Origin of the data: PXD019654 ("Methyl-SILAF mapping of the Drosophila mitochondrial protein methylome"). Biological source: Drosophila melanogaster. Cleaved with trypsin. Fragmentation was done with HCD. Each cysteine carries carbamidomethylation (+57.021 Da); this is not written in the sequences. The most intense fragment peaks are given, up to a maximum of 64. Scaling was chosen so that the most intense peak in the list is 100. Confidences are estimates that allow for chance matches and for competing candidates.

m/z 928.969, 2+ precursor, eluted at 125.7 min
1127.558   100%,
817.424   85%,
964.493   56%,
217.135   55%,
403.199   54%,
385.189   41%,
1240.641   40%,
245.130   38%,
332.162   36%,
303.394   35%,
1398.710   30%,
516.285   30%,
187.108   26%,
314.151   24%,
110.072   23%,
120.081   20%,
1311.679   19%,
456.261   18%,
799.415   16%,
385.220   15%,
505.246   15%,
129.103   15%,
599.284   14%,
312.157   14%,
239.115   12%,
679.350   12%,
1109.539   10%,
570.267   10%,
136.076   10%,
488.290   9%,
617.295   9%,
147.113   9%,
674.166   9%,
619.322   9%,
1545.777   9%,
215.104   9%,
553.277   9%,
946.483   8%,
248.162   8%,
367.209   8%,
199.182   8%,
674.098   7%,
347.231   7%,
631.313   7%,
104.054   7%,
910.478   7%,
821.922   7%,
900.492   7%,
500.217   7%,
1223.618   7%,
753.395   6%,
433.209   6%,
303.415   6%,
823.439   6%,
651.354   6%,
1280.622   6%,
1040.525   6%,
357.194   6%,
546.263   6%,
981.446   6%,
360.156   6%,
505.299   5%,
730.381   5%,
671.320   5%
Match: DVPFSAIYFPTYAHTK
Chance of being right: 99%
Mods: none; Chemical formula: C90H125N19O24; Theoretical neutral mass: 1855.9145 Da; Backbone bonds with an ion: 13 of 15; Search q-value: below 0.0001; Measured neutral mass: 1855.923 Da
Labelled peaks:
1127.558   100% = y9,
817.424   85% = y7,
964.493   56% = y8,
217.135   55% = int. PF-CO,
403.199   54% = int. PFSA,
385.189   41% = ?,
1240.641   40% = y10,
245.130   38% = int. PF,
332.162   36% = int. PFS,
303.394   35% = ?,
1398.710   30% = y12,
516.285   30% = int. PFSAI,
187.108   26% = a2,
314.151   24% = int. PFS-H2O,
110.072   23% = H immonium,
120.081   20% = F immonium,
1311.679   19% = y11,
456.261   18% = y4,
799.415   16% = y7-H2O,
385.220   15% = y3,
505.246   15% = ?,
129.103   15% = y1-H2O,
599.284   14% = b6-H2O,
312.157   14% = b3,
239.115   12% = int. HT,
679.350   12% = int. PFSAIY,
1109.539   10% = y9-H2O,
570.267   10% = int. PTYAH,
136.076   10% = Y immonium,
488.290   9% = ?,
617.295   9% = b6,
147.113   9% = y1,
674.166   9% = ?,
619.322   9% = y5,
1545.777   9% = y13,
215.104   9% = b2,
553.277   9% = ?,
946.483   8% = y8-H2O,
248.162   8% = y2,
367.209   8% = y3-H2O,
199.182   8% = ?,
674.098   7% = ?,
347.231   7% = ?,
631.313   7% = ?,
104.054   7% = ?,
910.478   7% = ?,
821.922   7% = y14++,
900.492   7% = ?,
500.217   7% = ?,
1223.618   7% = y10-NH3,
753.395   6% = ?,
433.209   6% = int. PTYA,
303.415   6% = ?,
823.439   6% = ?,
651.354   6% = ?,
1280.622   6% = ?,
1040.525   6% = ?,
357.194   6% = ?,
546.263   6% = b5,
981.446   6% = ?,
360.156   6% = ?,
505.299   5% = ?,
730.381   5% = b7,
671.320   5% = int. PTYAHT